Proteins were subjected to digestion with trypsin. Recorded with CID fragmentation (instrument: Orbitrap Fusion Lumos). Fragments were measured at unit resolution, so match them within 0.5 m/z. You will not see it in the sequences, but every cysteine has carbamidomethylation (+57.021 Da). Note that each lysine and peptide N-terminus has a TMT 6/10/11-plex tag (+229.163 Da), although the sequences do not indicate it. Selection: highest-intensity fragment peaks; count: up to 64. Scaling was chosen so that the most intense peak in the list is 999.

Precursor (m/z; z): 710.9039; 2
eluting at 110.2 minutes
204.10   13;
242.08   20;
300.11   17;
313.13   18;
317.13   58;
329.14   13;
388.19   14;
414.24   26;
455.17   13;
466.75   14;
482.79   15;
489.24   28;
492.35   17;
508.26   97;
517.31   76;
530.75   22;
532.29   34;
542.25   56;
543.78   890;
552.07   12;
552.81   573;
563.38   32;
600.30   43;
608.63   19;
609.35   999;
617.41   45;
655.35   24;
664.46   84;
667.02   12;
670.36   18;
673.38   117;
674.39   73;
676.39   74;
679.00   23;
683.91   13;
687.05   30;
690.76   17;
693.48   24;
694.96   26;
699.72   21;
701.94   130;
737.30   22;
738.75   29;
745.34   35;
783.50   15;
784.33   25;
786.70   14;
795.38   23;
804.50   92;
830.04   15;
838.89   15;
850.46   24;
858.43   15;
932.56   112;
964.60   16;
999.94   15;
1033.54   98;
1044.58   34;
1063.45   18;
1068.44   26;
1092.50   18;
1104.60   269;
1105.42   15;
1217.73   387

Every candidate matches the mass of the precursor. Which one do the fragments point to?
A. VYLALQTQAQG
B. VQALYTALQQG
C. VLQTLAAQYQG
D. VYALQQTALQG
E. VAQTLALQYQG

VYALQQTALQG, candidate D.

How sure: secure
Fragment matches: 1217.73 b9+, 1104.60 b8+, 701.94 parent-H2O++, 932.56 b6+, 1033.54 b7+, 804.50 b5+, 676.39 b4+, 317.13 y3+, 617.41 y6+, 600.30 y6-NH3+, 745.34 y7+, 563.38 b3+, 489.24 y5+, 1105.42 b8+ isotope, 388.19 y4+, 204.10 y2+